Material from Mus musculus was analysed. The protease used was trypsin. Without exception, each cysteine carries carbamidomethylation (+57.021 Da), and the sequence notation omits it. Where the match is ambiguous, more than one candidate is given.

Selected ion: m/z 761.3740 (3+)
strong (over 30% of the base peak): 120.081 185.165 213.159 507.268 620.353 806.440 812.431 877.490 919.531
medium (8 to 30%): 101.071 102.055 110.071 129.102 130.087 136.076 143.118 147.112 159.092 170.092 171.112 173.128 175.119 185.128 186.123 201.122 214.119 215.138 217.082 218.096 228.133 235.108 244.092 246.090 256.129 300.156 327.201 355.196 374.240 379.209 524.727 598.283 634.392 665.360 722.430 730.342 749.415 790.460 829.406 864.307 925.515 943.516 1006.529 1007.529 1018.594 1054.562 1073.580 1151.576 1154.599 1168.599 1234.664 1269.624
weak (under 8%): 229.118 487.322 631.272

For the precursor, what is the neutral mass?
(m/z − 1.00728) × 3 = 2281.100 Da.

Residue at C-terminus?
That is lysine (K).

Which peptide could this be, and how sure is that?
NMNVEEM(+15.99)LASEVLGDFLGAVK (95%)

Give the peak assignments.
immonium E = 102.06; immonium F = 120.08; y1-18 = 129.10; y1-17 = 130.09; y1 = 147.11; a2 = 218.10; GAV internal = 228.13; b2 = 246.09; y4 = 374.24; y5 = 487.32; y6 = 634.39; y7 = 749.42; y8 = 806.44; y9 = 919.53; y10 = 1018.59; y12 = 1234.66

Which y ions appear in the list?
y1, y4, y5, y6, y7, y8, y9, y10 and y12.

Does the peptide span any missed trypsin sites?
No missed cleavages.